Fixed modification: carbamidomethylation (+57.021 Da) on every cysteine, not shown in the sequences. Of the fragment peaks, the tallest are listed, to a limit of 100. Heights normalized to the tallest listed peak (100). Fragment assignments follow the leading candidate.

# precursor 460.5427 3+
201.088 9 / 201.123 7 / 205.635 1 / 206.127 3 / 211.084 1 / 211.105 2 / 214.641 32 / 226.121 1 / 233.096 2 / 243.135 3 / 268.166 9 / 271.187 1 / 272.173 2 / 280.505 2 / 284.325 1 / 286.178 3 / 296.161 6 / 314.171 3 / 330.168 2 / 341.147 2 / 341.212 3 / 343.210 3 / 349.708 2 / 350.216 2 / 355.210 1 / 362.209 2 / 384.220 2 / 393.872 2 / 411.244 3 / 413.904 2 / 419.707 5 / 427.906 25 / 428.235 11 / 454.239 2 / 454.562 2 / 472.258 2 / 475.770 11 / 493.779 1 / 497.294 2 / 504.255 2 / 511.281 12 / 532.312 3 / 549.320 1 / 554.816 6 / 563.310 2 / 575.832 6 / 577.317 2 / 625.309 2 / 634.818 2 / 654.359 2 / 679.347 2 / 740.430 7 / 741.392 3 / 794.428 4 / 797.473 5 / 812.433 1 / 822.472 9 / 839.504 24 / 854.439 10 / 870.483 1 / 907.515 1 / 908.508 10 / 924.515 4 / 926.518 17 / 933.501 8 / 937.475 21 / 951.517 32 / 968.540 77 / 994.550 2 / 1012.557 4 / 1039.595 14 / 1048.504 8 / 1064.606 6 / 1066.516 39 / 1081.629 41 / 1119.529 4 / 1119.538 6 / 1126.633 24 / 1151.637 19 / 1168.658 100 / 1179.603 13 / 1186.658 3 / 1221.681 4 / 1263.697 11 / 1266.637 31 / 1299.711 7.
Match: unassigned
Measured neutral mass: 1378.606 Da

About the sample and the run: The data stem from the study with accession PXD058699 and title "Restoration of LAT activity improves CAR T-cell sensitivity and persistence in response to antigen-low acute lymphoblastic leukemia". This sample is of Homo sapiens origin. Peptides were produced with trypsin as the protease. Spectrometer: Q Exactive HF-X. Charge deconvolution was applied to those fragments whose charge was readable.